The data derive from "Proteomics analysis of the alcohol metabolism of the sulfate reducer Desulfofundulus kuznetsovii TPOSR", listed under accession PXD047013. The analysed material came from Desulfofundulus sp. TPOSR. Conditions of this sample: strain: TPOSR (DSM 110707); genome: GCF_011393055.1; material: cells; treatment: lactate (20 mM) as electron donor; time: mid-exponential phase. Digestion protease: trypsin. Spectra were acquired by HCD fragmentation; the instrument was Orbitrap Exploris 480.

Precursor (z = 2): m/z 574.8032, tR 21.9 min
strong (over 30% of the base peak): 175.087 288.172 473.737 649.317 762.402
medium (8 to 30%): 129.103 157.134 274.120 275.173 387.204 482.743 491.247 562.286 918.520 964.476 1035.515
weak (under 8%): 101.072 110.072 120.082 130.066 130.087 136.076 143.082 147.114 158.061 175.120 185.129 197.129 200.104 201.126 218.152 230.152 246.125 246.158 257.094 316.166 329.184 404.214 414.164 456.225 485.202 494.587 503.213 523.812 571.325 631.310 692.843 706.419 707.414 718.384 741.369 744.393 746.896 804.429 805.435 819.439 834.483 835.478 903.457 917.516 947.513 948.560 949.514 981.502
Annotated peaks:
ion	m/z
y1 +K	147.114
y2 +A	218.152
y3 +G	275.173
y4 +E	404.214
y5 +S	491.247
y5(2+)	246.125
y6 +A	562.286
y7 +S	649.317
y10 +TWV	1035.515
y1-H2O	129.103
y1-NH3	130.087
y2-NH3	201.126
y7-H2O	631.310
b2-H2O	197.129
TWV internal	387.204
Interpretation: LTWVSASEGAK 99%
Theoretical neutral mass: 1147.5873 Da; Precursor mass error: +3.9 ppm; Intensity explained: 33%; Bond coverage: 8 of 10; Protein: Hydrogenase iron-sulfur subunit (GFC01_12480, A0A6N7ISD5); Protein positions: 105-115; Precursor neutral mass: 1147.592 Da; Residues whose order the peaks leave open: T2-V4